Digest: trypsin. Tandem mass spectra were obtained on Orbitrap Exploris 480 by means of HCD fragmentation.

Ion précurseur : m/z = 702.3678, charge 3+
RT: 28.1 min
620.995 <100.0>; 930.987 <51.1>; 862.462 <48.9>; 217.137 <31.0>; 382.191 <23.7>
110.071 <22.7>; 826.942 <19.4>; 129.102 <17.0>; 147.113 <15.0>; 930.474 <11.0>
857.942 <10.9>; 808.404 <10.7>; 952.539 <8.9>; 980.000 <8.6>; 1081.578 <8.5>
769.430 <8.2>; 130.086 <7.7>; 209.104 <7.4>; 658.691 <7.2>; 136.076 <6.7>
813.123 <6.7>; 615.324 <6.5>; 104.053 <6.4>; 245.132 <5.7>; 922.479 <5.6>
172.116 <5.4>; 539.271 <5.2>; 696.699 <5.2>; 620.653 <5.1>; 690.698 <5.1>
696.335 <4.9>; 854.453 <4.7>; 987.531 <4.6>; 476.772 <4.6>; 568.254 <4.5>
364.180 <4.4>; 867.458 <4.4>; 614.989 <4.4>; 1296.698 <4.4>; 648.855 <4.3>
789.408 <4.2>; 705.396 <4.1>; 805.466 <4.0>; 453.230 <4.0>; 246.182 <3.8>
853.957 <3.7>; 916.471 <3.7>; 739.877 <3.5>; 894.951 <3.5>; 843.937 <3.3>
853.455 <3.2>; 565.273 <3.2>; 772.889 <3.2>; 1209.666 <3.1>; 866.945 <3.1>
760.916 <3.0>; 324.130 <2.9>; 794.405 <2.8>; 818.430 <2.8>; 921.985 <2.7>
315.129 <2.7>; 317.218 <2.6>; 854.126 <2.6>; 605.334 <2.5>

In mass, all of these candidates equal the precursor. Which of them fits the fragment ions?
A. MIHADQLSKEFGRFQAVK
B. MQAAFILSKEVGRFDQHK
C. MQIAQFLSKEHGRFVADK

Best fit: A

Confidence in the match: probable, 90%
Identified fragments:
- 147.113: y1
- 246.182: y2
- 317.218: y3
- 805.466: y7
- 952.539: y8
- 476.772: y8^2
- 1081.578: y9
- 1209.666: y10
- 605.334: y10^2
- 1296.698: y11
- 648.855: y11^2
- 705.396: y12^2
- 769.430: y13^2
- 826.942: y14^2
- 862.462: y15^2
- 930.987: y16^2
- 620.995: y16^3
- 987.531: y17^2
- 658.691: y17^3
- 245.132: b2
- 382.191: b3
- 453.230: b4
- 568.254: b5
- 894.951: b15^2
- 930.474: b16^2
- 980.000: b17^2
- 129.102: y1-H2O
- 130.086: y1-NH3
- 760.916: y13-NH3^2
- 818.430: y14-NH3^2
- 853.455: y15-H2O^2
- 853.957: y15-NH3^2
- 921.985: y16-H2O^2
- 922.479: y16-NH3^2
- 364.180: b3-H2O
- 217.137: a2
- 696.699: parent-NH3^3
- 209.104: HA internal
- 315.129: ADQ internal
- 324.130: HAD internal
- 104.053: immonium M
- 110.071: immonium H
- 854.453: y15-NH3^2 iso1